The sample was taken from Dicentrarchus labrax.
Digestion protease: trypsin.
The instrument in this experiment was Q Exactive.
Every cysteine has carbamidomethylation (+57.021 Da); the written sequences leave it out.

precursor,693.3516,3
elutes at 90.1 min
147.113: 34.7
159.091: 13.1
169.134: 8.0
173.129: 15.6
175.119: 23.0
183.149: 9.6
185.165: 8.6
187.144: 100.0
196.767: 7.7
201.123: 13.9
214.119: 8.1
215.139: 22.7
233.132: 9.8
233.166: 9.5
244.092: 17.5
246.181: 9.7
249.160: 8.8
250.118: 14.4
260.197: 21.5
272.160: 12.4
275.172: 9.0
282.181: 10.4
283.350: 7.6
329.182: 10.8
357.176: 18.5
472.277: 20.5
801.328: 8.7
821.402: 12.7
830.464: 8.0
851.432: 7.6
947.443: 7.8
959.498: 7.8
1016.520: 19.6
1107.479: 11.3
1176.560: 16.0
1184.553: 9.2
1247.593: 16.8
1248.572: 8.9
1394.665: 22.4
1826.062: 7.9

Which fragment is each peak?
147.11 y1; 246.18 y2; 472.28 y4; 830.46 y7; 959.50 y8; 1016.52 y9; 1176.56 y10; 1247.59 y11; 1394.67 y12; 215.14 b2; 272.16 b3; 187.14 a2; 244.09 internal GAD; 357.18 internal LGAD

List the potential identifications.
TLGADLIFACGETEKPEVK
Estimated confidence: 99%
Not ruled out: none close

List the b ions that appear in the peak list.
b2 and b3.

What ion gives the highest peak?
m/z 187.144: a2, the first 2 residues (TL), charge 1+, minus CO.

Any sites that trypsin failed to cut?
None were missed.

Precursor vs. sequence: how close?
Calculated m/z 693.3540 implies an error of -3.5 ppm.